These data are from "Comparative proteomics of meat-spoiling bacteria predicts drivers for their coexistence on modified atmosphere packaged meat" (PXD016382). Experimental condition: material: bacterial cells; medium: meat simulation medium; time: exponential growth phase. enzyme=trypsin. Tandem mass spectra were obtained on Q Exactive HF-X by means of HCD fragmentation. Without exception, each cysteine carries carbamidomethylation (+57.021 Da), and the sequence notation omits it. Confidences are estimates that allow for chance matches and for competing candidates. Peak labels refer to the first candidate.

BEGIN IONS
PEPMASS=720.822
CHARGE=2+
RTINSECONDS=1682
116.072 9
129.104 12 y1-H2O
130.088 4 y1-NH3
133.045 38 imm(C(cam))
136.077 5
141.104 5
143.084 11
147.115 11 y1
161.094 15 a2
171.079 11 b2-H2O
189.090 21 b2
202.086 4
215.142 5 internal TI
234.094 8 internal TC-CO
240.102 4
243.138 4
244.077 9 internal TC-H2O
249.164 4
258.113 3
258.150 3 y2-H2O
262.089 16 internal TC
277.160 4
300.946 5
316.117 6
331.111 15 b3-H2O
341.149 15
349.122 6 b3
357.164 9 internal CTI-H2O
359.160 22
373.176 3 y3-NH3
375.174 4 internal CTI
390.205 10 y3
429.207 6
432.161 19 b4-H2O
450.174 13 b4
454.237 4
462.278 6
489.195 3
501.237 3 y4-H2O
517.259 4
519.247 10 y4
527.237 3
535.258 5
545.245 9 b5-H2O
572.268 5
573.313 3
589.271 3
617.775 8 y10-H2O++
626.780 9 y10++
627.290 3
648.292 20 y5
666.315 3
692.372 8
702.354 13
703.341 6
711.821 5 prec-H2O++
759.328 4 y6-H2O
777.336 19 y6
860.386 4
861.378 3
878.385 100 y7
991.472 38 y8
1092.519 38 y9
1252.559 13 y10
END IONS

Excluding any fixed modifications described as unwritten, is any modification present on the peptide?
Nope.

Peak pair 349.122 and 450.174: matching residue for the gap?
The residue mass of threonine (T) is 101.048, which matches the gap of 101.052.

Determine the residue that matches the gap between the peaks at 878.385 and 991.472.
With a residue mass of 113.084, leucine or isoleucine (L/I) matches the gap of 113.087.

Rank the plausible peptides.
{"STCTITEEENEK": "near certain, 99%"}

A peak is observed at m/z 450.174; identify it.
The peak at m/z 450.174 is assigned to b4, which represents the first 4 residues (STCT), charge 1+.

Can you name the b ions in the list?
b2, b3 and b4.

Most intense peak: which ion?
m/z: 878.385 | Ion: y7 | Description: the last 7 residues (TEEENEK), charge 1+

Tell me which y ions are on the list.
y1, y3, y4, y5, y6, y7, y8, y9 and y10.